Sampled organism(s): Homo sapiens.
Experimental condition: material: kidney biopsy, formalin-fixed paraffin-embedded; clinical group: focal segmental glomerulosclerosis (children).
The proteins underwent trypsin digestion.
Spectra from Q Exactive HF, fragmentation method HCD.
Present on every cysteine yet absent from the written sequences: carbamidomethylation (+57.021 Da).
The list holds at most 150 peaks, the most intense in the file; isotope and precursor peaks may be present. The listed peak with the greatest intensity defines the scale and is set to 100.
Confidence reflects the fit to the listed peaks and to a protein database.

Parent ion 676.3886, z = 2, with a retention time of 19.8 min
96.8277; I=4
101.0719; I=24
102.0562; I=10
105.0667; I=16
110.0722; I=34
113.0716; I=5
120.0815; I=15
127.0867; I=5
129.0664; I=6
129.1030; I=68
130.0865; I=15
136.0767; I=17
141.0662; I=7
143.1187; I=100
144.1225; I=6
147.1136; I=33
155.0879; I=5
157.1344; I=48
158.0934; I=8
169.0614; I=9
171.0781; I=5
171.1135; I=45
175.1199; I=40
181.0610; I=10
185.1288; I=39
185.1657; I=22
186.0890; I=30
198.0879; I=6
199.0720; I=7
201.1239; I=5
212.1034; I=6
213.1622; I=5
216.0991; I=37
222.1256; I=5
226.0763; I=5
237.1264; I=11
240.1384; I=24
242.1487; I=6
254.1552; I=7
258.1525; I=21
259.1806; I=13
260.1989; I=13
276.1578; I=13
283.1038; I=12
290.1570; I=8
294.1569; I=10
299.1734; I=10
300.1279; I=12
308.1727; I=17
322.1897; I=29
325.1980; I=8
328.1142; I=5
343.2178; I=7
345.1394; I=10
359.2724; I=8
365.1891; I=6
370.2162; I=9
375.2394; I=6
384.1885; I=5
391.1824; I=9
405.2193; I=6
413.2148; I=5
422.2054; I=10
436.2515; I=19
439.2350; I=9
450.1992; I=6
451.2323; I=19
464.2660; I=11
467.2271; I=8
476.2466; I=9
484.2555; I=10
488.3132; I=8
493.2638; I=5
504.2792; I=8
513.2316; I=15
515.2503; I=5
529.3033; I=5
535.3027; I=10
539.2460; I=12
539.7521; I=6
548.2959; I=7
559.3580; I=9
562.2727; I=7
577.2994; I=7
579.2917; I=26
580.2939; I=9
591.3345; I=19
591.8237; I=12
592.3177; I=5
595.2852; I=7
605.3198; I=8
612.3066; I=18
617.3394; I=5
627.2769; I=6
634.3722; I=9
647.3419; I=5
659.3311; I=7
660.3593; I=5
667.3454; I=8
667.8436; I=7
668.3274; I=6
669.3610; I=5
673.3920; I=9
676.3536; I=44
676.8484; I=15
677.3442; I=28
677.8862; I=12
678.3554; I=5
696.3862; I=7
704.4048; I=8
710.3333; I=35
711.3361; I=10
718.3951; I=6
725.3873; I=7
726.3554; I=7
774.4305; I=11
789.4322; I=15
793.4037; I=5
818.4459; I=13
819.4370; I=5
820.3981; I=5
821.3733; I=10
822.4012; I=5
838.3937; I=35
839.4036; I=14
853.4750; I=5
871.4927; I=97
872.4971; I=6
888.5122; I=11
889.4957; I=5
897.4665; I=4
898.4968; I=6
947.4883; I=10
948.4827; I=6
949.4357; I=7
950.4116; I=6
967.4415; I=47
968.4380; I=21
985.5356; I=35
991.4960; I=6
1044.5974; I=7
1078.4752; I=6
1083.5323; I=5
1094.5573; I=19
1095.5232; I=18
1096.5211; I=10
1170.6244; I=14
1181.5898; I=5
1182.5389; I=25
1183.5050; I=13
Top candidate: AVHK[Formyl]AVLTIDEK, probability 90%
Calculated mass: 1350.7507 Da | Mass error: +8.8 ppm | Share of listed intensity explained: 27% | Bonds covered: 9 of 11 | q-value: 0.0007 | Protein match: Alpha-1-antitrypsin (SERPINA1, P01009) | Organism: Homo sapiens | Observed mass: 1350.763 Da | Residues the ladder does not order: A1-V2, T8-I9
Matched peaks:
102.06  imm. E
110.07  imm. H
129.10  y1-H2O
130.09  y1-NH3
143.12  a2
144.12  a2 13C
147.11  y1
171.11  b2
276.16  y2
308.17  b3
391.18  y3
436.25  y8-NH3 2+
464.27  b4
535.30  b5
591.33  y10 2+
605.32  y5
617.34  b6-NH3
634.37  b6
718.40  y6
871.49  y8-NH3
872.50  y8-NH3 13C
888.51  y8
1044.60  y9